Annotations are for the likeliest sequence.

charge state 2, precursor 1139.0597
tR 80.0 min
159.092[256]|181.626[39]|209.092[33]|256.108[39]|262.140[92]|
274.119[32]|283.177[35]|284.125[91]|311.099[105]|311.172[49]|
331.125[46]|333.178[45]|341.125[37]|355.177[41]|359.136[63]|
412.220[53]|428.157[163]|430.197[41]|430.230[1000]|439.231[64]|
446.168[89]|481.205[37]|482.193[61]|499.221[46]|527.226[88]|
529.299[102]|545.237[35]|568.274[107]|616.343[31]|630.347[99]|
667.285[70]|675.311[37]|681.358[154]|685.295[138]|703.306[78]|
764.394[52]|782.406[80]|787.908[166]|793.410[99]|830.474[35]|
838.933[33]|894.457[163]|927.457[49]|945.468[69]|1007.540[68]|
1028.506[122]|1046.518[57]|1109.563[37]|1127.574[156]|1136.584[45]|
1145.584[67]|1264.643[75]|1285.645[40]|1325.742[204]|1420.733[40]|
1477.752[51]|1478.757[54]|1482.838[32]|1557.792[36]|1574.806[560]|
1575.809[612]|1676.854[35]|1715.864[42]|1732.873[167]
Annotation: 262.140 y2 +DK, 333.178 y3 +A, 430.230 y4 +P, 529.299 y5 +V, 630.347 y6 +T, 793.410 y7 +Y, 894.457 y8 +T, 1007.540 y9 +I, 1136.584 y10 +E, 1264.643 y11 +Q, 1420.733 y13 +GV, 1477.752 y14 +G, 1574.806 y15 +P, 787.908 y15^2+, 1732.873 y17 +GT, 359.136 b3 +GDW, 446.168 b4 +S, 545.237 b5 +V, 703.306 b7 +GT, 412.220 y4-H2O, 1557.792 y15-NH3, 1715.864 y17-NH3, 341.125 b3-H2O, 428.157 b4-H2O, 527.226 b5-H2O, 685.295 b7-H2O, 675.311 a7, 256.108 internal WS-H2O, 274.119 internal WS, 284.125 internal PAD, 311.172 internal PGGV, 439.231 internal PGGVQ, 568.274 internal PGGVQE, 159.092 Imm-W, 1478.757 y14 isotope, 1575.809 y15 isotope
Potential peptides:
* GDWSVGTPGGVQEITYTVPADK (confidence 99%)
Elemental formula: C101H153N25O35 | Theoretical neutral mass: 2276.0961 Da | Error: +3.8 ppm | Explained intensity: 73% | Cleavages seen: 16 of 21 | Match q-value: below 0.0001 | Measured neutral mass: 2276.105 Da

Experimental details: Organism of origin: Cricetulus griseus. Digestion: trypsin. Fragmentation: HCD; instrument: Orbitrap Eclipse.